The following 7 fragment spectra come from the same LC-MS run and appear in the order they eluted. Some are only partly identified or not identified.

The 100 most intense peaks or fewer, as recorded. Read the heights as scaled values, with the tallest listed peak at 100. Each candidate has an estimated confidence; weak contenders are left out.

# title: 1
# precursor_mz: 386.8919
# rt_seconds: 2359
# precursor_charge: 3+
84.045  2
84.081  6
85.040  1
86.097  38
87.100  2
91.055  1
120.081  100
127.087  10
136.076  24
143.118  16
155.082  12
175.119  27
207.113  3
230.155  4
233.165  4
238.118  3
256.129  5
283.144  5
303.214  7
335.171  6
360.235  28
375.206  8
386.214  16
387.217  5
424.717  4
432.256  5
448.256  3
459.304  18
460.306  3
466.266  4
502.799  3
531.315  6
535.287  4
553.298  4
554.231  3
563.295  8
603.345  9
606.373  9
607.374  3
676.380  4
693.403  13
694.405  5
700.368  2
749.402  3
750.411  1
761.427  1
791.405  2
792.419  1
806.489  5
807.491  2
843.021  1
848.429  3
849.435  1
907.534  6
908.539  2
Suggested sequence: PGPTLSFVGKR
Probability correct: 0.99
PTMs: none
Calculated mass: 1157.6557 Da
Intensity explained: 72%
Protein match: Telomerase RNA component interacting RNase (Trir, Q9D735)
Fragment annotation: 84.08 imm. K-NH3; 86.10 imm. L/I; 87.10 imm. L/I 13C; 120.08 imm. F; 127.09 a2; 155.08 b2; 175.12 y1; 230.16 y4²⁺; 238.12 int(GPT-H2O); 256.13 int(GPT); 303.21 y2; 335.17 b4-H2O; 360.24 y3; 448.26 b5-H2O; 459.30 y4; 460.31 y4 13C; 466.27 b5; 502.80 y9²⁺; 535.29 b6-H2O; 553.30 b6; 606.37 y5; 607.37 y5 13C; 676.38 y6-NH3; 693.40 y6; 694.41 y6 13C; 700.37 b7; 806.49 y7; 807.49 y7 13C; 907.53 y8; 908.54 y8 13C

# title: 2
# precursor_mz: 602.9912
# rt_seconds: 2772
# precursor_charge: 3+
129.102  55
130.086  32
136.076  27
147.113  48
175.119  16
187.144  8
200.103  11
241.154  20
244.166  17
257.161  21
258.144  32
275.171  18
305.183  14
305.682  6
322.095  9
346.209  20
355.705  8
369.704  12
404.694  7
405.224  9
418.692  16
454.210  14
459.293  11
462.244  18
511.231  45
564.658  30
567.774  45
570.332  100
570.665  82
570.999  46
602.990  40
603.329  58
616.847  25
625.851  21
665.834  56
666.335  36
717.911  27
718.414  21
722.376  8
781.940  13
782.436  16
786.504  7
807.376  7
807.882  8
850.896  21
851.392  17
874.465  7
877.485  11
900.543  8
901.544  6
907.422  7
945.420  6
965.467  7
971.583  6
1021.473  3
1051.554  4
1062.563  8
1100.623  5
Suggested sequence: RRVS[+79.9663]QEANLLTLAQK
Probability correct: 0.98
PTMs: phosphorylation on S4
Calculated mass: 1805.9513 Da
Intensity explained: 80%
Protein match: Mitotic deacetylase associated SANT domain protein (Mideas, E9Q2I4)
Fragment annotation: 129.10 y1-H2O; 130.09 y1-NH3; 147.11 y1; 200.10 int(AQ); 241.15 b4-H3PO4²⁺; 257.16 y2-H2O; 258.14 y2-NH3; 275.17 y2; 305.18 b5-H3PO4²⁺; 305.68 b5-H3PO4²⁺ 13C; 346.21 y3; 369.70 b6-H3PO4²⁺; 405.22 b7-H3PO4²⁺; 418.69 b6²⁺; 454.21 b7²⁺; 459.29 y4; 462.24 b8-H3PO4²⁺; 511.23 b8²⁺; 567.77 b9²⁺; 570.33 precursor-H3PO4³⁺; 570.67 precursor-H3PO4³⁺ 13C; 571.00 precursor-H3PO4³⁺ 13C2; 602.99 precursor³⁺; 603.33 precursor³⁺ 13C; 625.85 b11-H3PO4²⁺; 665.83 b11-H2O²⁺; 666.34 b11-H2O²⁺ 13C; 717.91 b13-H3PO4²⁺; 718.41 b13-H3PO4²⁺ 13C; 722.38 b12-H2O²⁺; 781.94 b14-H3PO4²⁺; 782.44 b14-H3PO4²⁺ 13C; 786.50 y7; 900.54 y8; 901.54 y8 13C; 907.42 b7; 971.58 y9; 1100.62 y10

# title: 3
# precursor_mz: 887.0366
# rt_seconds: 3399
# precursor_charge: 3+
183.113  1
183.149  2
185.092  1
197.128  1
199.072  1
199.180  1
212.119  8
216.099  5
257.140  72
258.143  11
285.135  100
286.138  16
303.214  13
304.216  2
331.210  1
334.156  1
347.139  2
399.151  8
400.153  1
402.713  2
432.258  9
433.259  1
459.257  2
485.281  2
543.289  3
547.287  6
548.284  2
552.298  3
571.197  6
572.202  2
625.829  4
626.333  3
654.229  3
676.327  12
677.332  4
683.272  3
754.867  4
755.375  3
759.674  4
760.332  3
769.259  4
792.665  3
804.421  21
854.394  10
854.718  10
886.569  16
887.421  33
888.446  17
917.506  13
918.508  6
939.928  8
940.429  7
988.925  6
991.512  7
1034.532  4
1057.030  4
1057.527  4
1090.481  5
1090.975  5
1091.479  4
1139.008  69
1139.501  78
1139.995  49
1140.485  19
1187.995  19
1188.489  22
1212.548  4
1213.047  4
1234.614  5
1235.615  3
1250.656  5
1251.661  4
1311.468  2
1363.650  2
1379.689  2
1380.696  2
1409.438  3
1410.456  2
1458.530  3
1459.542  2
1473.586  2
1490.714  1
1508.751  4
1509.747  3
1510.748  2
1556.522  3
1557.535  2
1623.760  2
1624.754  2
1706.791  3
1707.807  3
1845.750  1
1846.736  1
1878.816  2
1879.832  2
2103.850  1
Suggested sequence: HFPGEDGDT[+79.9663]DEEFWIKEDEKR
Probability correct: 0.90
PTMs: phosphorylation on T9
Calculated mass: 2658.0912 Da
Intensity explained: 78%
Protein match: Chromatin remodeling regulator CECR2 (Cecr2, E9Q2Z1)
Fragment annotation: 257.14 a2; 258.14 int(KE); 285.14 b2; 286.14 b2 13C; 303.21 y2; 304.22 y2 13C; 334.16 int(FW); 399.15 int(PGED); 400.15 int(PGED) 13C; 402.71 y6²⁺; 432.26 y3; 433.26 y3 13C; 459.26 y7²⁺; 543.29 y8-H2O²⁺; 547.29 y4; 552.30 y8²⁺; 571.20 int(PGEDGD); 572.20 int(PGEDGD) 13C; 625.83 y9²⁺; 626.33 y9²⁺ 13C; 676.33 y5; 677.33 y5 13C; 683.27 b6; 754.87 y11²⁺; 755.38 y11²⁺ 13C; 804.42 y6; 917.51 y7; 918.51 y7 13C; 939.93 y15-H3PO4²⁺; 940.43 y15-H3PO4²⁺ 13C; 988.93 y15²⁺; 1090.48 y18-H3PO4²⁺; 1090.98 y18-H3PO4²⁺ 13C; 1091.48 y18-H3PO4²⁺ 13C2; 1139.01 y19-H3PO4²⁺; 1139.50 y19-H3PO4²⁺ 13C; 1140.00 y19-H3PO4²⁺ 13C2; 1188.00 y19²⁺; 1188.49 y19²⁺ 13C; 1212.55 y20-H3PO4²⁺; 1213.05 y20-H3PO4²⁺ 13C; 1250.66 y9; 1251.66 y9 13C; 1311.47 b12-H3PO4; 1379.69 y10; 1380.70 y10 13C; 1409.44 b12; 1458.53 b13-H3PO4; 1459.54 b13-H3PO4 13C; 1490.71 y11-H2O; 1508.75 y11; 1509.75 y11 13C; 1510.75 y11 13C2; 1556.52 b13; 1557.54 b13 13C; 1623.76 y12; 1624.75 y12 13C; 1706.79 y13-H3PO4; 1707.81 y13-H3PO4 13C

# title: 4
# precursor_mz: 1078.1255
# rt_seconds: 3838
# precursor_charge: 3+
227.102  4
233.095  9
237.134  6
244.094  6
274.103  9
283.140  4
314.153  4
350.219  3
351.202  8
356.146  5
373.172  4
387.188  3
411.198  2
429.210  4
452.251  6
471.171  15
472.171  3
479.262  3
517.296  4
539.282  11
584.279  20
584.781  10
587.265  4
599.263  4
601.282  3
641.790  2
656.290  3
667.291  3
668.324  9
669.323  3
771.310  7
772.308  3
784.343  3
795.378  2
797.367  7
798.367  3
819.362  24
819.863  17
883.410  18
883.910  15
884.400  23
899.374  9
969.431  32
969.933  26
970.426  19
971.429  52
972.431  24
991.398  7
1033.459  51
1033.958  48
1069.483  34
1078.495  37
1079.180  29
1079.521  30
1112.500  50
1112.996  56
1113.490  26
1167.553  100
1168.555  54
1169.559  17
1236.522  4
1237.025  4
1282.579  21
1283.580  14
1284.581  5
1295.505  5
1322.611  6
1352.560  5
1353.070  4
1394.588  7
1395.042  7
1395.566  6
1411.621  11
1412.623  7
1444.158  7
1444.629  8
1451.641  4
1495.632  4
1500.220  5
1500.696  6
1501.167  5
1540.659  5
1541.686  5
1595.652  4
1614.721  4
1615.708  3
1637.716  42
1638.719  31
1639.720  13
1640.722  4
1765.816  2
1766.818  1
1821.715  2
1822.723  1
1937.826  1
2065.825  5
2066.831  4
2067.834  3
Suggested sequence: SCSGE[-18.0106]VTM[+15.9949]LCSAGAGDKPEEDPVSSEESTGFK
Probability correct: 0.20
Could also be: S[-18.0106]CSGEVTM[+15.9949]LCSAGAGDKPEEDPVSSEESTGFK (0.20); SCS[-18.0106]GEVTM[+15.9949]LCSAGAGDKPEEDPVSSEESTGFK (0.20); SCSGEVT[-18.0106]M[+15.9949]LCSAGAGDKPEEDPVSSEESTGFK (0.20)
Protein match: PWWP domain-containing DNA repair factor 3A (Pwwp3a, Q6DID5)
Fragment annotation for the leading candidate: 227.10 int(PE); 244.09 int(AGD); 351.20 y3; 356.15 int(PEE); 452.25 y4; 471.17 int(PEED); 472.17 int(PEED) 13C; 539.28 y5; 584.28 y11²⁺; 584.78 y11²⁺ 13C; 641.79 y12²⁺; 667.29 int(PEEDPV); 668.32 y6; 669.32 y6 13C; 797.37 y7; 798.37 y7 13C; 819.36 y15²⁺; 819.86 y15²⁺ 13C; 883.41 y16²⁺; 883.91 y16²⁺ 13C; 884.40 y8; 969.43 y18²⁺; 969.93 y18²⁺ 13C; 970.43 y18²⁺ 13C2; 971.43 y9; 972.43 y9 13C; 1033.46 y20²⁺; 1033.96 y20²⁺ 13C; 1112.50 y22²⁺; 1113.00 y22²⁺ 13C; 1113.49 y22²⁺ 13C2; 1167.55 y11; 1168.56 y11 13C; 1169.56 y11 13C2; 1282.58 y12; 1283.58 y12 13C; 1284.58 y12 13C2; 1295.51 b14; 1394.59 y13-NH3; 1411.62 y13; 1412.62 y13 13C; 1540.66 y14; 1595.65 b17; 1637.72 y15; 1638.72 y15 13C; 1639.72 y15 13C2; 1640.72 y15 13C3; 1765.82 y16; 1766.82 y16 13C; 2065.83 b21; 2066.83 b21 13C; 2067.83 b21 13C2

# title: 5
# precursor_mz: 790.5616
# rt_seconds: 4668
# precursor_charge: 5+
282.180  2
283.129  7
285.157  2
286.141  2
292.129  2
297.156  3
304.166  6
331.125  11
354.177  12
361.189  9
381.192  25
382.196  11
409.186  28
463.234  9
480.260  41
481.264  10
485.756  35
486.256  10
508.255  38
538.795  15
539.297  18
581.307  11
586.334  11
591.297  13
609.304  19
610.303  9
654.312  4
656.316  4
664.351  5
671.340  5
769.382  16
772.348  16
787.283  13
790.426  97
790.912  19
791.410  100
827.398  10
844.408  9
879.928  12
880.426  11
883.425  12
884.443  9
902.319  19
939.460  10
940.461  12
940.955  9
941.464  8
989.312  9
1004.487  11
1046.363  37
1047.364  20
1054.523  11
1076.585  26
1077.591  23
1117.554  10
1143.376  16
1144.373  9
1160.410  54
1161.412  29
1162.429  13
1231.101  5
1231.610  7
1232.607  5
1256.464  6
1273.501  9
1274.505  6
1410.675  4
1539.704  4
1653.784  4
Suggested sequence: NTDLNLLEWTHYSMKPHEIPQQLNGSDCGM[+15.9949]FT[-18.0106]CK
Probability correct: 0.30
Could also be: NTDLNLLEWTHYSMKPHEIPQQLNGSD[-18.0106]CGM[+15.9949]FTCK (0.05)
Fragment annotation for the leading candidate: 285.16 int(LNG); 331.13 b3; 354.18 int(PQQ); 581.31 int(PQQLN); 654.31 b6-NH3; 671.34 b6; 787.28 y7; 902.32 y8; 1046.36 y10; 1047.36 y10 13C; 1143.38 y11-NH3; 1144.37 y11-NH3 13C; 1160.41 y11; 1161.41 y11 13C; 1256.46 y12-NH3; 1273.50 y12; 1274.51 y12 13C

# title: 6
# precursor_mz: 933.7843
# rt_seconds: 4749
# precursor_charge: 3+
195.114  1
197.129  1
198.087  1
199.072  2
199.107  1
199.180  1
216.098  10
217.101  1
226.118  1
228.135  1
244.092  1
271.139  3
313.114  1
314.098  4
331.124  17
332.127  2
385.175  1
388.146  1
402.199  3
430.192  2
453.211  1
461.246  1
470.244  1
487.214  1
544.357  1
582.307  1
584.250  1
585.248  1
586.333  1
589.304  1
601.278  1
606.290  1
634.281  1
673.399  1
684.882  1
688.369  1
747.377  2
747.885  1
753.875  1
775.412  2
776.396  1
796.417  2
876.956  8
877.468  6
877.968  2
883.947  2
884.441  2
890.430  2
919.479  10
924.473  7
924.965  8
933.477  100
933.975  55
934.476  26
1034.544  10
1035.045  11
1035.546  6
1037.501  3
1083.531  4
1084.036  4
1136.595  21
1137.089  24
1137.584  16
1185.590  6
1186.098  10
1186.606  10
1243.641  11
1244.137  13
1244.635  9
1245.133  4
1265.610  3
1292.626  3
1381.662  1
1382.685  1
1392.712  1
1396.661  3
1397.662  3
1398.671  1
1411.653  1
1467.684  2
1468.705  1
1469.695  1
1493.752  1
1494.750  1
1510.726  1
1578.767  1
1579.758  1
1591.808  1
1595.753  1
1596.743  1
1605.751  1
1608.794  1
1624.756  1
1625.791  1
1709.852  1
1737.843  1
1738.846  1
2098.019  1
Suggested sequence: SQDVGFWEGEVVRELS[+79.9663]VEEQIKR
Probability correct: 0.80
Fragment annotation: 198.09 b2-H2O; 199.07 b2-NH3; 216.10 b2; 217.10 b2 13C; 244.09 int(QD); 313.11 b3-H2O; 314.10 b3-NH3; 331.12 b3; 332.13 b3 13C; 402.20 a4; 430.19 b4; 487.21 b5; 544.36 y4; 606.29 a6; 634.28 b6; 673.40 y5; 684.88 y11-H3PO4²⁺; 1034.54 y17-H3PO4²⁺; 1035.05 y17-H3PO4²⁺ 13C; 1035.55 y17-H3PO4²⁺ 13C2; 1083.53 y17²⁺; 1084.04 y17²⁺ 13C; 1136.60 y19-H3PO4²⁺; 1137.09 y19-H3PO4²⁺ 13C; 1137.58 y19-H3PO4²⁺ 13C2; 1243.64 y21-H3PO4²⁺; 1244.14 y21-H3PO4²⁺ 13C; 1244.64 y21-H3PO4²⁺ 13C2; 1245.13 y21-H3PO4²⁺ 13C3; 1292.63 y21²⁺

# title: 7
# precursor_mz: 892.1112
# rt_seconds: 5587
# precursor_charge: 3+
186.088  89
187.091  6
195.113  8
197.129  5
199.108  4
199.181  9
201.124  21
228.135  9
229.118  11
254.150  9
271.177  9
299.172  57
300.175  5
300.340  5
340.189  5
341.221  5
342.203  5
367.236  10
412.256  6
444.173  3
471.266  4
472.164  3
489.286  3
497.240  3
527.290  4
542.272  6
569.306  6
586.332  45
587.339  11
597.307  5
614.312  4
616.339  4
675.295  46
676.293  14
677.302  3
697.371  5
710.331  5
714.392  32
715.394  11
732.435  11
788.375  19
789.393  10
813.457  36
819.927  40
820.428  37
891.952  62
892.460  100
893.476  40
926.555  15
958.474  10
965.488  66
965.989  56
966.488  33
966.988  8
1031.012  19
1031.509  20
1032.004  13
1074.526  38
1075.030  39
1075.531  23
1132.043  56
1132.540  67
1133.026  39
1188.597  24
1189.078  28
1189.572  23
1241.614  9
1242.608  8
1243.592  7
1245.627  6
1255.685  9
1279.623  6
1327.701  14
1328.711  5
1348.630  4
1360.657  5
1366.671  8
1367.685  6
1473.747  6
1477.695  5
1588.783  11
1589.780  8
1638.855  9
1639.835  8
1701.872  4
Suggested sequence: ANLLDSMFGS[-18.0106]P[+15.9949]GGLREAGILPCGLCGK
Probability correct: 0.30
Fragment annotation: 186.09 b2; 187.09 b2 13C; 201.12 int(LD-CO); 228.14 int(NL); 229.12 int(LD); 271.18 a3; 299.17 b3; 300.18 b3 13C; 341.22 int(NLL); 342.20 int(LLD); 412.26 b4; 527.29 b5; 614.31 b6; 819.93 y17-H2O²⁺; 820.43 y17-H2O²⁺ 13C; 965.49 y20²⁺; 965.99 y20²⁺ 13C; 966.49 y20²⁺ 13C2; 966.99 y20²⁺ 13C3; 1031.01 y21²⁺; 1031.51 y21²⁺ 13C; 1032.00 y21²⁺ 13C2; 1074.53 y22²⁺; 1075.03 y22²⁺ 13C; 1075.53 y22²⁺ 13C2; 1132.04 y23²⁺; 1132.54 y23²⁺ 13C; 1188.60 y24²⁺; 1638.86 y17-H2O; 1639.84 y17-NH3

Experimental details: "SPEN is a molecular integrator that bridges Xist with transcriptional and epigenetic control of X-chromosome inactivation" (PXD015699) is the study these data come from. The specimen is from Mus musculus. Sample conditions: material: nuclear extract; extract: GFP-trap immunoprecipitate. enzyme=trypsin. The peptide ions were fragmented by HCD; the mass spectrometer was Q Exactive HF-X.